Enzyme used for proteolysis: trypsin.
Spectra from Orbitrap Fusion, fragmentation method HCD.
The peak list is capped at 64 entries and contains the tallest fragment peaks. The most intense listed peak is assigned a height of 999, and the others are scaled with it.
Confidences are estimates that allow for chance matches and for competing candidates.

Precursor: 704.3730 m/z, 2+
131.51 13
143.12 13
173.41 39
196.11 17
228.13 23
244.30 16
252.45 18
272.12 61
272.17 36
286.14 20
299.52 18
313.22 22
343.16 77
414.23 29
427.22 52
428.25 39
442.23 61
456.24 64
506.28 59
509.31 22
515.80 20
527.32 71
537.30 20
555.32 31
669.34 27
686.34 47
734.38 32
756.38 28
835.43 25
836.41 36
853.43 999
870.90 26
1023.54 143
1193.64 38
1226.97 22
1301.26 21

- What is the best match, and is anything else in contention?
  VDGLGIPSYPHPR [99%]

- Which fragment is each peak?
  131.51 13 ?
143.12 13 ?
173.41 39 ?
196.11 17 ?
228.13 23 GLG internal
244.30 16 ?
252.45 18 ?
272.12 61 b3
272.17 36 y2
286.14 20 DGL internal
299.52 18 ?
313.22 22 ?
343.16 77 DGLG internal
414.23 29 a5
427.22 52 y7++
428.25 39 ?
442.23 61 b5
456.24 64 ?
506.28 59 y4
509.31 22 ?
515.80 20 ?
527.32 71 a6
537.30 20 b6-H2O
555.32 31 b6
669.34 27 y5
686.34 47 ?
734.38 32 ?
756.38 28 y6
835.43 25 y7-H2O
836.41 36 y7-NH3
853.43 999 y7
870.90 26 ?
1023.54 143 y9
1193.64 38 y11
1226.97 22 ?
1301.26 21 ?